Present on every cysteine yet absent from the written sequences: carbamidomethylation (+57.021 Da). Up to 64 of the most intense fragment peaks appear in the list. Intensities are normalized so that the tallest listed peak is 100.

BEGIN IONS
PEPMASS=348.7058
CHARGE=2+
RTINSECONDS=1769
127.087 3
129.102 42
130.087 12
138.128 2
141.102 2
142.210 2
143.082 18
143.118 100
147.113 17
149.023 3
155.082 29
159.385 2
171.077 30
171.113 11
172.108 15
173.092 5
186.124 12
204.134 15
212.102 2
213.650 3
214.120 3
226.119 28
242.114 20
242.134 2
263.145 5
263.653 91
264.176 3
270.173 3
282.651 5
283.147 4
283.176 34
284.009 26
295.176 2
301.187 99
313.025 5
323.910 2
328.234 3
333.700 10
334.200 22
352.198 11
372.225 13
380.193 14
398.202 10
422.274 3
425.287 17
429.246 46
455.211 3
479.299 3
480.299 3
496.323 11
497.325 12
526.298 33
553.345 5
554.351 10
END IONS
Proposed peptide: GLPGAPGK, 98%
Elemental formula: C31H53N9O9 | Backbone bonds with an ion: 6 of 7
Peak labels:
127.087	internal-PG-CO
129.102	y1-H2O
130.087	y1-NH3
143.118	a2
147.113	y1
155.082	internal-PG
171.113	b2
186.124	y2-H2O
204.134	y2
226.119	internal-PGA
263.653	y6++
283.176	y3-H2O
301.187	y3
372.225	y4
380.193	internal-PGAPG
429.246	y5
526.298	y6

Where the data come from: This one is from Homo sapiens. Precursor fragmentation: HCD.